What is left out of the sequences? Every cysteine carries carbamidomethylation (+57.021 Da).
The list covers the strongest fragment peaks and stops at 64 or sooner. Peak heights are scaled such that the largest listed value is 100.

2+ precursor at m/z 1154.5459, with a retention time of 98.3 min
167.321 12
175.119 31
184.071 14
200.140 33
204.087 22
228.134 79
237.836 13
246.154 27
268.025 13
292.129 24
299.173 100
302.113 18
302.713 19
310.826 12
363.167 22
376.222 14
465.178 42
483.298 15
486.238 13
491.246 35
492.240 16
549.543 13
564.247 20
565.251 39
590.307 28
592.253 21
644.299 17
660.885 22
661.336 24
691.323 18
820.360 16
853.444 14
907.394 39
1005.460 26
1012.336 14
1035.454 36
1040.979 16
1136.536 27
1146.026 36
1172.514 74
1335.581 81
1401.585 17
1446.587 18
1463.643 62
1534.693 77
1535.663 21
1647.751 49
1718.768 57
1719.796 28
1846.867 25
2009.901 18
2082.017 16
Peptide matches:
#1 NLAYQALAQYHQSEVCGEAR, probability 99%
Monoisotopic mass: 2307.0702 Da
Error: +3.0 ppm
Share of listed intensity explained: 67%
Protein: Apoptosis-linked gene 2-interacting protein X 1 (alx-1, P34552)
Taxon: Caenorhabditis elegans
Observed mass: 2307.077 Da
Order not shown by the fragments: N1-L2, C16-E18
Fragment matches: 175.119 y1; 246.154 y2; 592.253 y5; 691.323 y6; 820.360 y7; 907.394 y8; 1035.454 y9; 1172.514 y10; 1335.581 y11; 1463.643 y12; 1534.693 y13; 1647.751 y14; 1718.768 y15; 1846.867 y16; 2009.901 y17; 1005.460 y17++; 1040.979 y18++; 228.134 b2; 299.173 b3; 661.336 b6; 1446.587 y12-NH3; 644.299 b6-NH3; 200.140 a2; 1146.026 prec-NH3++; 292.129 int YQ; 363.167 int AYQ

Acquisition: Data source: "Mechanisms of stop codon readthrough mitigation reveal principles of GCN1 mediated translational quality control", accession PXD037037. Species listed for the study: Caenorhabditis elegans and Homo sapiens. The digesting enzyme was trypsin. The spectra come from Q Exactive HF, and fragmentation was by HCD.